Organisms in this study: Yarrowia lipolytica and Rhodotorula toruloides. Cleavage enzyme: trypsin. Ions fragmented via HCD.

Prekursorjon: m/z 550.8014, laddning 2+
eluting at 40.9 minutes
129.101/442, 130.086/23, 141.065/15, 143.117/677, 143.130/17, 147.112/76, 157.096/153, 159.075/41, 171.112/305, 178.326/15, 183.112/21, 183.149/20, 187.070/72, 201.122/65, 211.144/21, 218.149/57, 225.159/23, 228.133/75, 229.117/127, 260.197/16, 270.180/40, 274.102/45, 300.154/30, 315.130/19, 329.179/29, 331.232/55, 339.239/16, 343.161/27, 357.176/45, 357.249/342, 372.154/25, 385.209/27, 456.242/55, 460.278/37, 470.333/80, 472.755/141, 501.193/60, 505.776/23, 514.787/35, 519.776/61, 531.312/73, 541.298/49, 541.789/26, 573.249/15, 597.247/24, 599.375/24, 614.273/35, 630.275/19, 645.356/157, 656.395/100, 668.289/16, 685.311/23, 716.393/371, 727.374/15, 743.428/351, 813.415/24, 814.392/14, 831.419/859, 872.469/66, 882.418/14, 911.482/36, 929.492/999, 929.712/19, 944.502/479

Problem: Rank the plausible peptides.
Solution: GVIDANAEIAK, near certain, 99%

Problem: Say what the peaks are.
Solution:
m/z 129.101: a2
m/z 130.086: y1-17
m/z 147.112: y1
m/z 157.096: b2
m/z 159.075: internal-DA-28
m/z 187.070: internal-DA
m/z 201.122: y2-17
m/z 218.149: y2
m/z 229.117: internal-ID
m/z 270.180: b3
m/z 300.154: internal-IDA
m/z 315.130: internal-NAE
m/z 331.232: y3
m/z 385.209: b4
m/z 456.242: b5
m/z 460.278: y4
m/z 472.755: y9(2+)
m/z 531.312: y5
m/z 541.789: p-18(2+)
m/z 645.356: y6
m/z 716.393: y7
m/z 813.415: y8-18
m/z 814.392: y8-17
m/z 831.419: y8
m/z 944.502: y9
Further peaks fit a co-eluting peptide: AVGESGEIPIK [z=2] - b2 171.112, b3 228.133, y2 260.197, b4 357.176, y3 357.249, y4 470.333, y5 599.375, b7 630.275, y6 656.395, y7 743.428, y8 872.469, y9 929.492